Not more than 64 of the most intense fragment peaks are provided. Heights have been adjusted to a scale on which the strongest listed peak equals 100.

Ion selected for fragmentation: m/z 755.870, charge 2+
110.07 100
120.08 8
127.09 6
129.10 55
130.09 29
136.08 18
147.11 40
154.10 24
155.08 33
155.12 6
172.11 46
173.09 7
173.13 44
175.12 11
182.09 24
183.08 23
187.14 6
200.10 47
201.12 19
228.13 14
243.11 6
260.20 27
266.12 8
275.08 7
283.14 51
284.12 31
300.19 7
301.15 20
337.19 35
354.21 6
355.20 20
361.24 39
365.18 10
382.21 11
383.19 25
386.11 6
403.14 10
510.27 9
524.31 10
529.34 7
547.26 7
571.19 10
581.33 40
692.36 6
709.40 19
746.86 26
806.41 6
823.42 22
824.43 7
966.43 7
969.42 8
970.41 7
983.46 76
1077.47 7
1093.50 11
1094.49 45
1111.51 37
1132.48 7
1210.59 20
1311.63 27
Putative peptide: QATVQC(+57.02)NQGYTLK
Assignment confidence: confident, 99%
Chemical formula: C63H103N19O22S
Theoretical neutral mass: 1509.7246 Da
Share of listed intensity explained: 78%
Cleavages seen: 11 of 12
Neutral mass: 1509.725 Da
Order not fixed by the main ion series: Q1-A2
Matched peaks: 147.11: y1+; 260.20: y2+; 361.24: y3+; 524.31: y4+; 581.33: y5+; 355.20: y6++; 823.42: y7+; 983.46: y8+; 1111.51: y9+; 1210.59: y10+; 1311.63: y11+; 200.10: b2+; 301.15: b3+; 129.10: y1-H2O+; 130.09: y1-NH3+; 692.36: y6-NH3+; 806.41: y7-NH3+; 966.43: y8-NH3+; 1093.50: y9-H2O+; 1094.49: y9-NH3+; 547.26: y9-H2O++; 182.09: b2-H2O+; 183.08: b2-NH3+; 283.14: b3-H2O+; 284.12: b3-NH3+; 382.21: b4-H2O+; 383.19: b4-NH3+; 510.27: b5-H2O+; 969.42: b9-H2O+; 970.41: b9-NH3+; 1132.48: b10-H2O+; 172.11: a2+; 746.86: prec-H2O++; 155.08: int AT-H2O; 173.09: int AT; 173.13: int TV-CO; 201.12: int TV; 228.13: int VQ; 243.11: int NQ; 275.08: int C(+57.02)N; 403.14: int QC(+57.02)N; 136.08: Imm-Y

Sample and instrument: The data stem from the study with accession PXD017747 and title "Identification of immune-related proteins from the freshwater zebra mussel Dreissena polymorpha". Organism(s): Dreissena polymorpha. Proteins were digested with trypsin. Recorded on Q Exactive HF.